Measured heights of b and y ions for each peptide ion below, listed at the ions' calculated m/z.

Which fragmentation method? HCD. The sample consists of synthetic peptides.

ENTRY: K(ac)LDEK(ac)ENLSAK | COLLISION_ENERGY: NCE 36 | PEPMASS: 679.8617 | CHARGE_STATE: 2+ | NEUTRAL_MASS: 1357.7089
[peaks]
147.113/0.27 <y1>
218.150/0.24 <y2>
284.197/0.34 <b2>
305.182/0.56 <y3>
399.224/0.36 <b3>
418.266/0.25 <y4>
528.266/0.14 <b4>
532.309/0.36 <y5>
661.352/0.33 <y6>
827.415/0.04 <b6>
831.457/0.29 <y7>
941.457/0.03 <b7>
960.500/0.28 <y8>
1075.527/1.00 <y9>
1188.611/0.28 <y10>

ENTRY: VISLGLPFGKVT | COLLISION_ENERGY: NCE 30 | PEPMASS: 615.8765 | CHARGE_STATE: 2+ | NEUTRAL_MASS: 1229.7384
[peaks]
120.066/0.09 <y1>
213.160/0.54 <b2>
219.134/0.08 <y2>
300.192/0.26 <b3>
324.689/0.03 <y6^2+>
347.229/0.05 <y3>
404.250/0.13 <y4>
413.276/0.01 <b4>
470.297/0.20 <b5>
551.319/0.03 <y5>
583.381/0.06 <b6>
648.372/1.00 <y6>
761.456/0.09 <y7>
818.477/0.27 <y8>
884.524/0.01 <b9>
931.561/0.10 <y9>
1012.619/0.03 <b10>
1018.593/0.60 <y10>
1111.687/0.04 <b11>
1131.677/0.03 <y11>

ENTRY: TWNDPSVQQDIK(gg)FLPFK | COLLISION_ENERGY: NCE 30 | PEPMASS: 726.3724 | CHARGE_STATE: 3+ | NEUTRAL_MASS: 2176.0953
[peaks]
147.113/0.15 <y1>
288.134/0.90 <b2>
294.181/0.08 <y2>
391.234/1.00 <y3>
402.177/0.06 <b3>
447.266/0.02 <y6^2+>
503.808/0.04 <y7^2+>
504.318/0.25 <y4>
517.204/0.15 <b4>
561.321/0.01 <y8^2+>
614.257/0.01 <b5>
625.351/0.01 <y9^2+>
651.386/0.19 <y5>
689.380/0.03 <y10^2+>
701.289/0.03 <b6>
738.914/0.05 <y11^2+>
782.430/0.02 <y12^2+>
800.357/0.04 <b7>
830.956/0.93 <y13^2+>
888.470/0.13 <y14^2+>
893.524/0.18 <y6>
893.942/0.01 <b14^2+>
945.491/0.14 <y15^2+>
1006.608/0.08 <y7>
1121.635/0.14 <y8>
1249.694/0.11 <y9>
1377.753/0.15 <y10>
1476.821/0.03 <y11>
1563.853/0.01 <y12>
1660.906/0.02 <y13>

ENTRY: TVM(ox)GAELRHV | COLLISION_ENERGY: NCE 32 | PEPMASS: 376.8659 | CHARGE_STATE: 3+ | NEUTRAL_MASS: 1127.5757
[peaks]
118.086/0.20 <y1>
201.123/0.32 <b2>
255.145/0.40 <y2>
262.669/0.15 <y4^2+>
327.190/0.08 <y5^2+>
348.159/0.05 <b3>
362.709/0.20 <y6^2+>
391.219/0.34 <y7^2+>
411.246/0.41 <y3>
464.737/0.32 <y8^2+>
514.271/0.02 <y9^2+>
524.330/0.86 <y4>
653.373/0.89 <y5>
724.410/0.40 <y6>
781.432/1.00 <y7>
928.467/0.03 <y8>

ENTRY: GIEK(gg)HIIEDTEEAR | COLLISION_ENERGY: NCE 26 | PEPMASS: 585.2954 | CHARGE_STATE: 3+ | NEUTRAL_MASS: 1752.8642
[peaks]
171.113/0.19 <b2>
175.119/0.03 <y1>
246.156/0.11 <y2>
300.155/0.03 <b3>
303.148/0.05 <y5^2+>
340.180/0.04 <b5^2+>
375.199/0.12 <y3>
396.722/0.09 <b6^2+>
453.264/0.24 <b7^2+>
481.725/0.06 <y8^2+>
504.241/0.20 <y4>
517.785/0.16 <b8^2+>
575.299/0.12 <b9^2+>
605.289/0.31 <y5>
606.796/0.16 <y10^2+>
625.822/0.11 <b10^2+>
679.352/0.15 <b5>
690.344/0.05 <b11^2+>
720.316/0.50 <y6>
727.865/0.26 <y11^2+>
754.865/0.07 <b12^2+>
790.384/0.02 <b13^2+>
792.387/1.00 <y12^2+>
849.358/0.81 <y7>
905.520/0.08 <b7>
962.443/0.29 <y8>
1034.563/0.04 <b8>
1075.527/0.06 <y9>
1212.585/0.04 <y10>